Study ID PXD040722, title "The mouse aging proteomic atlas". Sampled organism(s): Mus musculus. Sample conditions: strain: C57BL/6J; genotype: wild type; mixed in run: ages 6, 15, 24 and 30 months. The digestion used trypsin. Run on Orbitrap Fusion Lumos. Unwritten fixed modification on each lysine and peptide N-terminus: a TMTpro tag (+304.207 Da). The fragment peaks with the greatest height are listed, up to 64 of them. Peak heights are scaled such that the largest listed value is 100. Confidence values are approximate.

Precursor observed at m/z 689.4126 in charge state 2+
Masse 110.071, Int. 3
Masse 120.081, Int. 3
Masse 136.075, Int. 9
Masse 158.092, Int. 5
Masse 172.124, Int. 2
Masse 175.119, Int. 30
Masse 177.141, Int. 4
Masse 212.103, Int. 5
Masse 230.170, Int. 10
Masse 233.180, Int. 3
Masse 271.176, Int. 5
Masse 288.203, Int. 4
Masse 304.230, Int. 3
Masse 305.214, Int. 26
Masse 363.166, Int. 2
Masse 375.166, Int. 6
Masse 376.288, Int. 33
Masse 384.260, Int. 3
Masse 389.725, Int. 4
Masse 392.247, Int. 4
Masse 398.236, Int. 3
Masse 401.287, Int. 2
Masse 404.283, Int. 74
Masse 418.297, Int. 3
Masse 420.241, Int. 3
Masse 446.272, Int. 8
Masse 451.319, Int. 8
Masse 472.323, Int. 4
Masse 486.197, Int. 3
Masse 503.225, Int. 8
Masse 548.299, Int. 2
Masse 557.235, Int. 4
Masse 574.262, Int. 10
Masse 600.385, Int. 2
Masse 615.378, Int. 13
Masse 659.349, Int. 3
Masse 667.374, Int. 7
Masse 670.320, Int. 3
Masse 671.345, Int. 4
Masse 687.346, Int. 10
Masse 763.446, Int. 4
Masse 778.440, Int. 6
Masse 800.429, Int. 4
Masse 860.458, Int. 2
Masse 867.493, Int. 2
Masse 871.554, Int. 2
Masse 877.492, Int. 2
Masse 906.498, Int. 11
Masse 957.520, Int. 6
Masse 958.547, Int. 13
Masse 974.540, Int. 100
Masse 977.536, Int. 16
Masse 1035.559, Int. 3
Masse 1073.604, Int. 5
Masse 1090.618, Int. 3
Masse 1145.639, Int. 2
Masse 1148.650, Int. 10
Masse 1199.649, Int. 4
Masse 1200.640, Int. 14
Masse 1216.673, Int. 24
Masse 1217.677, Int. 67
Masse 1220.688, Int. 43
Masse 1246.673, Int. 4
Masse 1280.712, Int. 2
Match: VPNYQALLR
Estimated probability: 99%
Modifications: only the fixed ones; Error: +0.4 ppm; Backbone bonds with an ion: 8 of 8; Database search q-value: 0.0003; Taxon: Mus musculus; Observed mass: 1376.811 Da; Order not shown by the fragments: none
Peak identities:
y1+ 175.119
y2+ 288.203
y3+ 401.287
y4+ 472.323
y5+ 600.385
y6+ 763.446
y7+ 877.492
y8+ 974.540
b1+ 404.283
b3+ 615.378
b4+ 778.440
b5+ 906.498
b6+ 977.536
b7+ 1090.618
y1-NH3+ 158.092
y2-NH3+ 271.176
y3-NH3+ 384.260
y7-NH3+ 860.458
y8-NH3+ 957.520
a1+ 376.288
int. PN 212.103
int. YQA 363.166
int. PNY 375.166
int. PNYQ 503.225
int. PNYQA 574.262
int. PNYQAL 687.346
Imm-Y 136.075
tag ion 305.214